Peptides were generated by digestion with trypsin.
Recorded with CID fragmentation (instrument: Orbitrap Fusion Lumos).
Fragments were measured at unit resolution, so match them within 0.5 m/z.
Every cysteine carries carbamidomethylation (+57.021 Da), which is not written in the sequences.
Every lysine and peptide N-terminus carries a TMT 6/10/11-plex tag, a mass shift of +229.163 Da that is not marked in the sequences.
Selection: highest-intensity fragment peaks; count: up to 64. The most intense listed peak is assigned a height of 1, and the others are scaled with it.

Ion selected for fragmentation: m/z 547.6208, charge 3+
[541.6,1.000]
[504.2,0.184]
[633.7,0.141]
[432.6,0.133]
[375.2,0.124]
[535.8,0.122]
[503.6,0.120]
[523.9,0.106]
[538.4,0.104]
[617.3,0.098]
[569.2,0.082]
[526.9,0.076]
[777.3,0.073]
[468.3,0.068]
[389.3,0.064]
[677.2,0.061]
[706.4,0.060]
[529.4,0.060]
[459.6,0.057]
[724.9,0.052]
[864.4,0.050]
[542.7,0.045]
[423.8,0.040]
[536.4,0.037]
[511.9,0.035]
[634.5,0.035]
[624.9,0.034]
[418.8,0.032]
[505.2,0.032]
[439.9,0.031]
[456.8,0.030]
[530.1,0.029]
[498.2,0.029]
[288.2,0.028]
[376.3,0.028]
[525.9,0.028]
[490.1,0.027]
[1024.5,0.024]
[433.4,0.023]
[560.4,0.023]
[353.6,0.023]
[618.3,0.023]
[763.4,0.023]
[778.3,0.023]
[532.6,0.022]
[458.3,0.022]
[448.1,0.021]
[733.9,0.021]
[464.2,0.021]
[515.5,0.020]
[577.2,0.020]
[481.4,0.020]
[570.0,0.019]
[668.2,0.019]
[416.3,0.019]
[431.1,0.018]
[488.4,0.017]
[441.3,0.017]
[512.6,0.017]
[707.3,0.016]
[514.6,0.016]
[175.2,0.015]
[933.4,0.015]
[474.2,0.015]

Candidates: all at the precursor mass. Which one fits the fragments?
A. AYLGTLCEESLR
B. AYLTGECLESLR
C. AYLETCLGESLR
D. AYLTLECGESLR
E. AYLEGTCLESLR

E fits best.

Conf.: 0.99
Annotated peaks: 288.2 [y(2)]; 375.2 [y(3)]; 376.3 [y(3) isotope]; 389.3 [y(6)^2]; 432.6 [b(6)^2]; 439.9 [y(7)^2]; 464.2 [b(2)]; 468.3 [y(8)^2]; 504.2 [y(4)]; 505.2 [y(4) isotope]; 523.9 [y(9)-H2O^2]; 541.6 [prec-H2O^3]; 569.2 [b(8)^2]; 617.3 [y(5)]; 618.3 [y(5) isotope]; 633.7 [b(9)^2]; 706.4 [b(4)]; 707.3 [b(4) isotope]; 733.9 [b(11)^2]; 763.4 [b(5)]; 777.3 [y(6)]; 778.3 [y(6) isotope]; 864.4 [b(6)]; 1024.5 [b(7)]